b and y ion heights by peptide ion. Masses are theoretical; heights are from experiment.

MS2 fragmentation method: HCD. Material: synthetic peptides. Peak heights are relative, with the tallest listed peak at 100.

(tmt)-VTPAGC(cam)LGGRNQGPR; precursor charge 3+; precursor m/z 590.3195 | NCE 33
175.119;50 (y1)
329.193;25 (y3)
329.239;75 (b1)
430.286;75 (b2)
571.295;50 (y5)
598.376;50 (b4)
655.398;75 (b5)
670.336;75 (y13^2)
720.860;100 (y14^2)
749.393;25 (b13^2)
797.920;50 (b14^2)
815.428;75 (b6)

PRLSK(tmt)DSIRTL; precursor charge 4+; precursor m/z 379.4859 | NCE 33
132.102;11 (y1)
184.126;6 (b3^2)
227.642;21 (b4^2)
233.150;6 (y2)
254.161;55 (b2)
271.183;5 (b5^3)
309.526;35 (b6^3)
367.245;14 (b3)
389.251;100 (y3)
406.271;60 (b5^2)
428.265;10 (b9^3)
454.277;9 (b4)
463.785;88 (b6^2)
473.294;23 (y10^3)
502.335;43 (y4)
507.301;36 (b7^2)
531.329;22 (y7^2)
574.845;6 (y8^2)
589.367;54 (y5)
704.394;32 (y6)

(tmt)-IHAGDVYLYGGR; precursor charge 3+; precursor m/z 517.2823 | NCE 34
175.119;4 (y1)
232.140;1 (y2)
240.660;16 (b2^2)
276.179;7 (b3^2)
289.162;13 (y3)
304.690;8 (b4^2)
343.254;9 (b1)
362.203;100 (b5^2)
411.737;29 (b6^2)
452.225;43 (y4)
480.313;16 (b2)
493.269;8 (b7^2)
551.350;4 (b3)
565.309;33 (y5)
604.296;2 (y11^2)
723.399;20 (b5)
728.373;32 (y6)
822.467;9 (b6)
827.441;7 (y7)
942.468;3 (y8)
985.530;5 (b7)
999.489;4 (y9)
1070.526;2 (y10)

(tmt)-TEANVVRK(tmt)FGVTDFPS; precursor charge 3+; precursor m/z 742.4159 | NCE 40
203.103;100 (y2)
331.218;9 (b1)
350.171;4 (y3)
460.260;14 (b2)
500.293;5 (b7^2)
531.298;9 (b3)
645.341;24 (b4)
678.922;3 (b8^2)
744.409;15 (b5)
752.456;3 (b9^2)
780.967;6 (b10^2)
830.501;3 (b11^2)
843.477;6 (b6)
881.025;3 (b12^2)
883.494;1 (y14^2)
938.538;33 (b13^2)
999.578;3 (b7)

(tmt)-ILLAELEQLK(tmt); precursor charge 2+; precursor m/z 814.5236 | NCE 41
343.254;100 (b1)
376.276;54 (y1)
456.338;87 (b2)
489.360;28 (y2)
569.422;50 (b3)
617.418;22 (y3)
640.460;31 (b4)
746.461;14 (y4)
769.502;41 (b5)
859.545;12 (y5)
882.586;12 (b6)
988.588;8 (y6)
1011.629;13 (b7)
1059.625;12 (y7)
1139.687;6 (b8)
1172.709;7 (y8)
1252.771;1 (b9)
1285.793;7 (y9)

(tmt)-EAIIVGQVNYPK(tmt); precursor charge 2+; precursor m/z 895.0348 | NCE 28
359.213;11 (b1)
430.250;22 (b2)
473.328;100 (y2)
543.334;44 (b3)
636.392;22 (y3)
656.418;56 (b4)
750.435;33 (y4)
755.486;56 (b5)
849.503;11 (y5)
940.567;22 (b7)
1034.583;44 (y7)
1039.635;11 (b8)
1133.652;33 (y8)
1153.678;11 (b9)
1246.736;22 (y9)
1316.741;22 (b10)

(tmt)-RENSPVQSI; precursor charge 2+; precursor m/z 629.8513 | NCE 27
132.102;2 (y1)
219.134;6 (y2)
347.193;4 (y3)
358.698;1 (b4^2)
456.759;5 (b6^2)
515.314;2 (b2)
520.788;42 (b7^2)
543.314;4 (y5)
564.304;29 (b8^2)
629.357;100 (b3)
630.346;18 (y6)
716.389;2 (b4)
912.510;5 (b6)
1040.569;3 (b7)